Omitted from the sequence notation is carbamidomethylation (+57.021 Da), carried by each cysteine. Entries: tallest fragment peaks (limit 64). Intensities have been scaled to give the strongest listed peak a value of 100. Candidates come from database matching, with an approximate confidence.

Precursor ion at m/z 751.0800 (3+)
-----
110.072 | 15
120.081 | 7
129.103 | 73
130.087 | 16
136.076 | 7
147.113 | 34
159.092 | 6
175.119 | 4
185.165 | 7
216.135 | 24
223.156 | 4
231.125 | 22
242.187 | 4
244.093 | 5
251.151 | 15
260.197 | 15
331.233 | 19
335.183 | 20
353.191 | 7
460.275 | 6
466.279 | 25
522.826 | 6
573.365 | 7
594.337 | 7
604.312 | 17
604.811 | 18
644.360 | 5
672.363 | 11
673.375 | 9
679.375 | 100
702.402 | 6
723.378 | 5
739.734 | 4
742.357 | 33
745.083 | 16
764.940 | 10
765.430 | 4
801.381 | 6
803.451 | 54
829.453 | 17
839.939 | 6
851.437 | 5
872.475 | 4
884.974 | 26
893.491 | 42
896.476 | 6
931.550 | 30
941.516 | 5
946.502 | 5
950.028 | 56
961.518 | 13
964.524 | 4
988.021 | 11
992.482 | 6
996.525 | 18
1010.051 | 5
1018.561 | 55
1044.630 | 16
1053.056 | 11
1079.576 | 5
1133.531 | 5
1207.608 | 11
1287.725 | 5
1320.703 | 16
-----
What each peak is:
147.11,y1 +K
260.20,y2 +L
331.23,y3 +A
460.28,y4 +E
573.37,y5 +I
702.40,y6 +E
803.45,y7 +T
931.55,y8 +K
1044.63,y9 +L
522.83,y9^2+
1287.73,y11 +NE
644.36,y11^2+
764.94,y13^2+ +QL
829.45,y14^2+ +E
893.49,y15^2+ +Q
950.03,y16^2+ +L
1018.56,y17^2+ +H
679.38,y17^3+
216.14,b2 +SK
353.19,b3 +H
466.28,b4 +L
594.34,b5 +Q
723.38,b6 +E
851.44,b7 +Q
964.52,b8 +L
1207.61,b10 +NE
604.31,b10^2+
1320.70,b11 +L
839.94,b14^2+ +KTE
896.48,b15^2+ +I
996.53,b17^2+ +EA
1053.06,b18^2+ +L
129.10,y1-H2O
130.09,y1-NH3
242.19,y2-H2O
884.97,y15-NH3^2+
941.52,y16-NH3^2+
1010.05,y17-NH3^2+
335.18,b3-H2O
946.50,b8-H2O
988.02,b17-NH3^2+
745.08,prec-H2O^3+
223.16,internal HL-CO
244.09,internal NE
251.15,internal HL
110.07,imm. H
604.81,b10^2+ 13C
Best match: SKHLQEQLNELKTEIEALK 0.99
PTMs: none | Elemental formula: C98H167N27O33 | Theoretical neutral mass: 2250.2220 Da | Source protein: Merlin (NF2, P35240) | Organism: Homo sapiens | Neutral mass: 2250.218 Da | Order taken from the database: S1-K2, N9-E10

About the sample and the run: The sample originates from Homo sapiens. Cleavage enzyme: trypsin. Fragmentation | HCD.